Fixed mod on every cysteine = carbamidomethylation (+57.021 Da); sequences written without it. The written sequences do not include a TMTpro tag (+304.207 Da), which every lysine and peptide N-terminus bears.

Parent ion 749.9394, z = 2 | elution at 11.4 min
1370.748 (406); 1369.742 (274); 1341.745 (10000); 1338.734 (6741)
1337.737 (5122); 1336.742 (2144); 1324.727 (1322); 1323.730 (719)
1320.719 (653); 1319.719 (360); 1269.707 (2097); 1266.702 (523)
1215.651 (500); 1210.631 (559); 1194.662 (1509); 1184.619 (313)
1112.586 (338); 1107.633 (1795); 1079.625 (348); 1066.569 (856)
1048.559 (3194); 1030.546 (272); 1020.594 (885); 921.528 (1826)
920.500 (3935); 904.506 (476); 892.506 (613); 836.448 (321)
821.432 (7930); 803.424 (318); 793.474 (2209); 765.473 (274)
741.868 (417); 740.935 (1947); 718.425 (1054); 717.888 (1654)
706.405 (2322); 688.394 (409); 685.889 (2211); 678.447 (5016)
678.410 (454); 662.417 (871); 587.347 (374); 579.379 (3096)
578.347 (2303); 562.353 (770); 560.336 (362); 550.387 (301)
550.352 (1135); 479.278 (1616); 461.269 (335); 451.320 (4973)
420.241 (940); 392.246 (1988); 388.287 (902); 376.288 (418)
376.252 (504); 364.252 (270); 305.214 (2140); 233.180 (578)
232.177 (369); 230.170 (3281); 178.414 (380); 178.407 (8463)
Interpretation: DSGIGSVAGK (prob. 95%)
Modified residues: only the fixed ones; Elemental formula: C52[13C]14H113N13[15N]4O21; Share of listed intensity explained: 35%; Backbone bonds with an ion: 5 of 9; Protein: Outer kinetochore KNL1 complex subunit KNL1 (KNL1, Q8NG31); Precursor neutral mass: 1497.864 Da; Residues whose order the peaks leave open: S2-G5, A8-G9
Identified fragments: whole tag = 305.214 | a1+ = 392.246 | b1+ = 420.241 | y1+ = 451.320 | a2+ = 479.278 | y3-NH3+ = 562.353 | y3+ = 579.379 | y4+ = 678.447 | prec-H2O++ = 740.935 | y5+ = 765.473 | b6-H2O+ = 803.424 | b6+ = 821.432 | a7+ = 892.506 | b7+ = 920.500 | b9-H2O+ = 1030.546 | b9+ = 1048.559

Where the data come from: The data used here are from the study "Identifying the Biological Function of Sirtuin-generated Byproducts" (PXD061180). The biological material was derived from Homo sapiens. Experimental condition: strain: HCT116; material: cell lysate; extract: soluble fraction after 48-58 °C heat gradient; multiplexed treatments: water control, O-acetyl-ADP-ribose, ADP-ribose, nicotinamide, NAD, AMP (1 mM each). Proteins were digested with trypsin. Run on Orbitrap Fusion Lumos, fragmented with HCD.